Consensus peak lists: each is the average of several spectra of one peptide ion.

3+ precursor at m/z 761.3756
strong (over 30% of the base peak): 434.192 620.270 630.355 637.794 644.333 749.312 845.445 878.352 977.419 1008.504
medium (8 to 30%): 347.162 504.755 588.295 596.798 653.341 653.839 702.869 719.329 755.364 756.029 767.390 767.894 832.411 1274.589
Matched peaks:
- y3, 347.162
- y4, 434.192
- y5, 620.270
- y6, 749.312
- y7, 878.352
- y8, 977.419
- y11, 1274.589
- y11++, 637.794
- y12++, 719.329
- b6, 630.355
- b8, 845.445
- b9, 1008.504
- b9++, 504.755
- b11++, 596.798
- b12++, 653.341
- b13++, 702.869
- b14++, 767.390
- b12-H2O++, 644.333
- prec-H2O+++, 755.364
- b12++ isotope, 653.839
- b14++ isotope, 767.894
Proposed peptide: KGSIMISQYPSLVEEWSN(+0.98)GR
P(correct): 0.99
Chemical formula: C100H156N26O33S; Monoisotopic mass: 2281.1049 Da; Intensity explained: 93%; Backbone bonds with an ion: 10 of 19; Stretches of unproven order: K1-I6, S7-Q8, P10-S11, N18-R20

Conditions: Sample origin: Zea mays. Fragmentation mode: CID.